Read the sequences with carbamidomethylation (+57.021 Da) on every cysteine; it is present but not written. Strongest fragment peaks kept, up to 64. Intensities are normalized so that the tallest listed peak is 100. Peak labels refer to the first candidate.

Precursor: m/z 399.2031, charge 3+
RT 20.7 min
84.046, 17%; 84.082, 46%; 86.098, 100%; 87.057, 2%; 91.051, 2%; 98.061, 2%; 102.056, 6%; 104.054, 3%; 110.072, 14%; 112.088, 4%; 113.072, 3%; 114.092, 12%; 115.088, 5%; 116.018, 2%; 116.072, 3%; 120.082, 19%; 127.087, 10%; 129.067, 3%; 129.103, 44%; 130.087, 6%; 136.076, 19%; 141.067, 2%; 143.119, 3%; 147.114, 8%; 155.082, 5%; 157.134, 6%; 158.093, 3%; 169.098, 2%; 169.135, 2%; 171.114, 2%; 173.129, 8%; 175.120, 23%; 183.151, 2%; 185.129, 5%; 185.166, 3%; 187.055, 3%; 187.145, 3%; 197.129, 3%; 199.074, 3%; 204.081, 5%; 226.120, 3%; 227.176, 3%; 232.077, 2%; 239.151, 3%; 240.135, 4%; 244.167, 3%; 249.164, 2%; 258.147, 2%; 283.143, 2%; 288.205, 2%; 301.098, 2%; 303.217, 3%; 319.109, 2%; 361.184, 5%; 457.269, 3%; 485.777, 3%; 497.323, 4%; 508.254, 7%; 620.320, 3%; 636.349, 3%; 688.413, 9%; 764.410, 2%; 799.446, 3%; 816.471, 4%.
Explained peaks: 175.120 is y1, 361.184 is y3, 508.254 is y4, 636.349 is y5, 764.410 is y6, 232.077 is b2, 319.109 is b3, 158.093 is y1-NH3, 301.098 is b3-H2O, 204.081 is a2, 84.046 is Imm-E-H2O, 84.082 is Imm-K-NH3, 86.098 is Imm-L/I, 102.056 is Imm-E, 112.088 is Imm-R-NH3, 120.082 is Imm-F
Peptide: CASIQKFGER (low, 50%); or CASLQKFGER (low, 50%)
The sequence fits with Ile and with Leu.

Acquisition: The sample was obtained from Mus musculus. Conditions of this sample: strain: C57BL/6; material: testis extract; genotype: Mael knockout; time: 3 months of age; treatment: anti-ORF1p immunoprecipitation; rnase treatment: none. For digestion, trypsin was used. Instrument = Q Exactive; fragmentation = HCD.